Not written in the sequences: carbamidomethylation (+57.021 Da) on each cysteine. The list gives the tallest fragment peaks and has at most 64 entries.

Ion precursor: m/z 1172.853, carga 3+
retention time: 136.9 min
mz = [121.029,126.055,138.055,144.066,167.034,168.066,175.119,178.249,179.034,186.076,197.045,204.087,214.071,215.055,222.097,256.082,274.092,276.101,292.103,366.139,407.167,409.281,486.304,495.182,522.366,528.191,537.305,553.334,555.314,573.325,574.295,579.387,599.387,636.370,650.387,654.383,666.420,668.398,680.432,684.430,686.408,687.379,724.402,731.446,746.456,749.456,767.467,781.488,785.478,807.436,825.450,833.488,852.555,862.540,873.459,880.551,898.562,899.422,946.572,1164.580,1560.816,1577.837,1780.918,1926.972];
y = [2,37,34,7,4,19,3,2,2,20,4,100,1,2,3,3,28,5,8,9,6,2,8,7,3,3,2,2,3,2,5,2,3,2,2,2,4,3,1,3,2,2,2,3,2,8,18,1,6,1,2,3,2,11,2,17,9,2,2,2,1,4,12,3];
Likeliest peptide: MIEN(HexNAc5Hex3Fuc1NeuAc1)GSLSFLPTLR
Confidence in the match: 0.90
Next best: -
Modifications: an N-glycan of composition HexNAc5Hex3Fuc1NeuAc1 on N4
Chemical formula: C145H238N24O73S
Theoretical neutral mass: 3515.5370 Da
Share of listed intensity explained: 57%
Bonds covered: 6 of 13
Source protein: Biglycan (BGN, P21810)
Residues: 267-280
Species: Homo sapiens
Assignments:
ion	m/z
y1	175.119
y4	486.304
y5	599.387
y6	746.456
y7	833.488
y8	946.572
y10-NH3(2+)	537.305
ox HexNAc fragment	138.055
ox HexNAc fragment	144.066
ox HexNAc-2H2O	168.066
ox HexNAc-H2O	186.076
ox HexNAc	204.087
ox NeuAc-H2O	274.092
ox NeuAc	292.103
ox HexHexNAc	366.139
ox Hex2HexNAc	528.191
Y0	1577.837
Y1	1780.918
Y1+Fuc	1926.972

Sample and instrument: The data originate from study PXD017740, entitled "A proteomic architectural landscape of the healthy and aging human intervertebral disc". Source organism: Homo sapiens. Spatial proteomics of human lumbar intervertebral discs from a young and an aged cadaver, sampling 11 locations (outer and inner annulus fibrosus, nucleus pulposus and transition zone) across three disc levels to build a reference proteome and describe age-related changes. The sample: material: intervertebral disc; extract: 4M guanidine hydrochloride extract, tryptic peptides; fraction: high pH reversed-phase fraction 2. Proteins were cut into peptides with trypsin. Which instrument and fragmentation? Orbitrap Fusion Lumos and HCD.